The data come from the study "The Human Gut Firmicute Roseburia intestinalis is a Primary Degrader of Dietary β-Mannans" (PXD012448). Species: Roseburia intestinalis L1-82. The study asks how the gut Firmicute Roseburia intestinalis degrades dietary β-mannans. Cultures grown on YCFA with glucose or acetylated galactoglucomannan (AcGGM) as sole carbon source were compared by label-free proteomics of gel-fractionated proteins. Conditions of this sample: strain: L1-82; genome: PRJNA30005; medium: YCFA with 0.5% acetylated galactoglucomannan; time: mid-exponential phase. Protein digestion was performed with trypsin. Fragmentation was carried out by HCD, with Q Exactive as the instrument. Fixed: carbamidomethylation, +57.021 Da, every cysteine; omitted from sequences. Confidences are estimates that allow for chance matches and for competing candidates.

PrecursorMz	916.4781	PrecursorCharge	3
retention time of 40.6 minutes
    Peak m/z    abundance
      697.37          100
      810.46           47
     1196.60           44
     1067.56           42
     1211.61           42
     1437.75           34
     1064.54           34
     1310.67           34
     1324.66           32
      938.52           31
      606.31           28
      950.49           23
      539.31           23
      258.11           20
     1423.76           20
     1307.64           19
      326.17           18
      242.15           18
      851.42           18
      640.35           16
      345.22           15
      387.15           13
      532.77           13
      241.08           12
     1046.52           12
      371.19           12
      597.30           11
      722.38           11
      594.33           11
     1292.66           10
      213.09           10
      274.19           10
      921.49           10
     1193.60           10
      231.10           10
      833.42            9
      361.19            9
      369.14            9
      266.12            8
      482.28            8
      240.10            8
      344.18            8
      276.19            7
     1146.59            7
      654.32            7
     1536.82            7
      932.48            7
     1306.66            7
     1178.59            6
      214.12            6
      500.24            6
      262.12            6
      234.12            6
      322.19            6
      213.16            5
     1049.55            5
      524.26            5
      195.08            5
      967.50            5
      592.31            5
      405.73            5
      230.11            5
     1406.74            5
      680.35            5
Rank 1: ETILHQEVNFVLQEEQLGTGHAVR
Confidence: 99%
Chemical formula: C120H191N35O39; Calculated monoisotopic mass: 2746.4038 Da; Mass error: +3.1 ppm; Matched intensity: 95%; Source protein: Bifunctional protein GlmU (glmU_2, C7G8C7); Position in protein: 62-85; Protein's organism: Roseburia intestinalis
Peak assignments: y(2) +VR at 274.19, y(3) +A at 345.22, y(4) +H at 482.28, y(5) +G at 539.31, y(6) +T at 640.35, y(7) +G at 697.37, y(8) +L at 810.46, y(8)^2 at 405.73, y(9) +Q at 938.52, y(10) +E at 1067.56, y(11) +E at 1196.60, y(12) +Q at 1324.66, y(13) +L at 1437.75, y(14) +V at 1536.82, b(2) +ET at 231.10, b(3) +I at 344.18, b(5) +LH at 594.33, b(6) +Q at 722.38, b(7) +E at 851.42, b(8) +V at 950.49, b(9) +N at 1064.54, b(9)^2 at 532.77, b(10) +F at 1211.61, b(10)^2 at 606.31, b(11) +V at 1310.67, b(12) +L at 1423.76, y(7)-17 at 680.35, y(9)-17 at 921.49, y(10)-18 at 1049.55, y(11)-18 at 1178.59, y(12)-18 at 1306.66, y(12)-17 at 1307.64, y(12)-17^2 at 654.32, b(2)-18 at 213.09, b(3)-18 at 326.17, b(7)-18 at 833.42, b(8)-18 at 932.48, b(9)-18 at 1046.52, b(9)-17^2 at 524.26, b(10)-18 at 1193.60, b(10)-18^2 at 597.30, b(11)-18 at 1292.66, b(12)-17 at 1406.74, int. VL at 213.16, int. VN at 214.12, int. QE-28 at 230.11, int. NF-28 at 234.12, int. QE-18 at 240.10, int. LQ at 242.15, int. QE at 258.11, int. NF at 262.12, int. HQ at 266.12, int. VNF at 361.19, int. QEE-18 at 369.14, int. LQE at 371.19, int. QEE at 387.15, int. LQEE at 500.24